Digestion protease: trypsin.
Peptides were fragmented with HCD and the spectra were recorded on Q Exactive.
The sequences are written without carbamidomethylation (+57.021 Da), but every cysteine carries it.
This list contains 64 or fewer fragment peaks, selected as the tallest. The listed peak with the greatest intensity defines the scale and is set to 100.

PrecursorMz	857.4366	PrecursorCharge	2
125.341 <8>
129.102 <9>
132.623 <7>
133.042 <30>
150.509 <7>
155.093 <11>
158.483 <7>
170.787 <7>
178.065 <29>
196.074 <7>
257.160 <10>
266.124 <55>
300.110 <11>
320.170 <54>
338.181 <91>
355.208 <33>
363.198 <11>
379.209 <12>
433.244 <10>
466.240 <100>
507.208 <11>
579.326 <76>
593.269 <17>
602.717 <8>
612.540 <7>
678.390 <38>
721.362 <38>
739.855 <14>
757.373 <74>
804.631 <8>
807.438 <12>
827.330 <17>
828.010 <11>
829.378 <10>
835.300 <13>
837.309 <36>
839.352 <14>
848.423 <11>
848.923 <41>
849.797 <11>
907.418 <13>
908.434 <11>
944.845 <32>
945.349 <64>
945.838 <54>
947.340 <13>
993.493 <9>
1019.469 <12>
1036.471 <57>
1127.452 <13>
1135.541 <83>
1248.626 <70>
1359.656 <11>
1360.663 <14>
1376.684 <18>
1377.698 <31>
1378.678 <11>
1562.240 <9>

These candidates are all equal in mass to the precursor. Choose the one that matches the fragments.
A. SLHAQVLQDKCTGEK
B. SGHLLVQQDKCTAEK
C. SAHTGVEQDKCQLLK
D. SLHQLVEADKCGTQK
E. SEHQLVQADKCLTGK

D, that is, SLHQLVEADKCGTQK. For the b and y ions, the match counts are 3 for A, 0 for B, 0 for C, 15 for D and 0 for E.

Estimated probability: 99%
Fragment annotation:
b4 466.240
b3 338.181
y10 1135.541
b5 579.326
y13^2 757.373
y11 1248.626
y9 1036.471
int. HQ 266.124
b3-18 320.170
precursor-17^2 848.923
y6 721.362
b6 678.390
immonium C(cam) 133.042
y12 1376.684
y5 593.269
y12-17 iso1 1360.663
y8 907.418
int. LHQ 379.209
b7 807.438
y12-17 1359.656
precursor-18^2 848.423
y2-18 257.160
y4 433.244
b9 993.493
y1-18 129.102